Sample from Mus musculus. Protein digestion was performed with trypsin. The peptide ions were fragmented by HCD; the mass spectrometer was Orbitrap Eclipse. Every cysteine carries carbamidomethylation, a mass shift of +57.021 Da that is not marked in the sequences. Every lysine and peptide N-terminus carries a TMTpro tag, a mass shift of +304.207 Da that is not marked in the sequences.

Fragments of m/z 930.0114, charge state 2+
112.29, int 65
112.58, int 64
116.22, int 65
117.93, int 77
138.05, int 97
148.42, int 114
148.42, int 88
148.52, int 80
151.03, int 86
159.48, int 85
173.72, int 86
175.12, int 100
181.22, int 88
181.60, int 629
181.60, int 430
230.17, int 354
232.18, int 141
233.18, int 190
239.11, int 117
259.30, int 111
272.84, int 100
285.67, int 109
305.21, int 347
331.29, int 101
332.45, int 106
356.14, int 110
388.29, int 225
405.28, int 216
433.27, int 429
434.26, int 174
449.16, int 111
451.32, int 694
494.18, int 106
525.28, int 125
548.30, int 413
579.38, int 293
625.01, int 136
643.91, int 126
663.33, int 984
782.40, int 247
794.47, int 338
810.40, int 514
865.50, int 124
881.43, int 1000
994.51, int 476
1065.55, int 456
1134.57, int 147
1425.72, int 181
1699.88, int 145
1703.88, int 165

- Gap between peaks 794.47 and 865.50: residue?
  The residue mass of alanine (A) is 71.04, which matches the gap of 71.03.

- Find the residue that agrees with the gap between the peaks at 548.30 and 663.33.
  The peaks are 115.03 apart, matching aspartate (D) with residue mass 115.03.

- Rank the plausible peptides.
  QDDFALASQQK, 99%

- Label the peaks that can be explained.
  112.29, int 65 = none
112.58, int 64 = none
116.22, int 65 = none
117.93, int 77 = none
138.05, int 97 = none
148.42, int 114 = none
148.42, int 88 = none
148.52, int 80 = none
151.03, int 86 = none
159.48, int 85 = none
173.72, int 86 = none
175.12, int 100 = none
181.22, int 88 = none
181.60, int 629 = none
181.60, int 430 = none
230.17, int 354 = none
232.18, int 141 = none
233.18, int 190 = none
239.11, int 117 = none
259.30, int 111 = none
272.84, int 100 = none
285.67, int 109 = none
305.21, int 347 = whole tag
331.29, int 101 = none
332.45, int 106 = none
356.14, int 110 = none
388.29, int 225 = none
405.28, int 216 = a1
433.27, int 429 = b1
434.26, int 174 = none
449.16, int 111 = internal DDFA
451.32, int 694 = y1
494.18, int 106 = none
525.28, int 125 = none
548.30, int 413 = b2
579.38, int 293 = y2
625.01, int 136 = none
643.91, int 126 = none
663.33, int 984 = b3
782.40, int 247 = a4
794.47, int 338 = y4
810.40, int 514 = b4
865.50, int 124 = y5
881.43, int 1000 = b5
994.51, int 476 = b6
1065.55, int 456 = b7
1134.57, int 147 = b8-H2O
1425.72, int 181 = none
1699.88, int 145 = none
1703.88, int 165 = none

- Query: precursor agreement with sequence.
  Theoretical m/z = 930.0114, thus error = 0.0 ppm.